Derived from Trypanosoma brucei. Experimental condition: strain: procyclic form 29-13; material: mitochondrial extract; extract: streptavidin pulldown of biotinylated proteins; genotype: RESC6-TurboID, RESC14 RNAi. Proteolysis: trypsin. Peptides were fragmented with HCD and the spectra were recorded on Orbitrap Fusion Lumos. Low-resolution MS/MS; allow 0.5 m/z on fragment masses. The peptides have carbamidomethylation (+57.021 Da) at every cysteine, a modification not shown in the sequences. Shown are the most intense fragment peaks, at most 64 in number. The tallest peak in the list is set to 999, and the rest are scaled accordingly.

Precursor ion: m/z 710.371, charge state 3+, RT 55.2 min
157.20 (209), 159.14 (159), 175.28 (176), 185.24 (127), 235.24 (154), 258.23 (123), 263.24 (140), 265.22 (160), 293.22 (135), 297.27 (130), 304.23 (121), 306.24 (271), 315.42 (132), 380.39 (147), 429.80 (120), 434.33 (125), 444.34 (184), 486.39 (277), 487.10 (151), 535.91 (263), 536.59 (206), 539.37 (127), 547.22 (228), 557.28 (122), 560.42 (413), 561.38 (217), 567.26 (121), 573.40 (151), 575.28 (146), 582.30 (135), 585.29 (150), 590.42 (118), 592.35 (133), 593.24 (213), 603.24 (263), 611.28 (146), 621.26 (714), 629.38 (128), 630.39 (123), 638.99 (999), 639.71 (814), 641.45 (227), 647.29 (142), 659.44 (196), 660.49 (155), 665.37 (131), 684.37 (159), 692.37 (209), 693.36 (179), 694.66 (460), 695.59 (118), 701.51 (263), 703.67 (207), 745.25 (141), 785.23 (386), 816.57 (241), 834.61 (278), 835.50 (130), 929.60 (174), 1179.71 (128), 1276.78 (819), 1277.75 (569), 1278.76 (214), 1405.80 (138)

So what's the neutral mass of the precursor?
It is 2128.091 Da, since (m/z − 1.00728) × 3 gives that value.

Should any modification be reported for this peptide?
No, there is none to report.

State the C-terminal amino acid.
R, arginine.

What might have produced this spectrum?
GVTGFVYEPSYLDKEVGIR (0.99)

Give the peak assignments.
157.20: b2+
175.28: y1+
258.23: b3+
297.27: b4-H2O+
434.33: a5+
444.34: y4+
547.22: y9++
573.40: y5+
590.42: y10++
638.99: y11++
694.66: y12-H2O++
701.51: y6+
703.67: y12++
785.23: y13++
816.57: y7+
834.61: y14++ or b15-H2O++
929.60: y8+
1179.71: y10+
1276.78: y11+
1277.75: y11+ 13C
1405.80: y12+